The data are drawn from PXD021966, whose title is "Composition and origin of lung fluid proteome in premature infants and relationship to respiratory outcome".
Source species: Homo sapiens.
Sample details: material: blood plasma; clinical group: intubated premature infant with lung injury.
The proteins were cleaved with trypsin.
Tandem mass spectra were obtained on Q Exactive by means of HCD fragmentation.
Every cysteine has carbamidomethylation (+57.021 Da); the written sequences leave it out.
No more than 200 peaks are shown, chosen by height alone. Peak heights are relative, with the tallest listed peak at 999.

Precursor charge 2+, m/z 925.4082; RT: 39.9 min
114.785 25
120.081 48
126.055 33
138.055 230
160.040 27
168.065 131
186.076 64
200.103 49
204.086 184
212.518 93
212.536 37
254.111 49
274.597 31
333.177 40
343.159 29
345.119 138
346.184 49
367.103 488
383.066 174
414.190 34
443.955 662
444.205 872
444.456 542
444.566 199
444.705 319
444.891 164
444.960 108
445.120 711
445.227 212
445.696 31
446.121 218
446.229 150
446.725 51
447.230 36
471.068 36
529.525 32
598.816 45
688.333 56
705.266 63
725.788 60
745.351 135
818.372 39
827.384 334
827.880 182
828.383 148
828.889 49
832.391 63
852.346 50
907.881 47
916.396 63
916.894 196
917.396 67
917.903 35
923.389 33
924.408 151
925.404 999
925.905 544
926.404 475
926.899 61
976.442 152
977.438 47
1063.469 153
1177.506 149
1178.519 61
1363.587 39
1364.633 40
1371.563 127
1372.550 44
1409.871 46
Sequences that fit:
1. PSSAGSWNSGSSGPGSTGNR | strong
Modifications: none
Calculated mass: 1848.7987 Da
Error: +1.7 ppm
Protein: Fibrinogen alpha chain (FGA, P02671)
Species: Homo sapiens
Observed mass: 1848.802 Da
Order not shown by the fragments: P1-A4, G5-S6, G10-S11, P14-T17, G18-R20
Identified fragments: 925.404 [parent(2+)], 925.905 [parent(2+)+i], 926.404 [parent(2+)+2i], 916.894 [parent-17(2+)], 1063.469 [y12], 976.442 [y11], 1177.506 [y13], 745.351 [y8], 917.396 [parent-17(2+)+i], 916.396 [parent-18(2+)], 832.391 [y9], 1178.519 [y13+i], 926.899 [parent(2+)+3i], 688.333 [y7], 254.111 [b3-18], 346.184 [y3], 977.438 [y11+i], 1363.587 [y14], 917.903 [parent-17(2+)+2i], 343.159 [b4]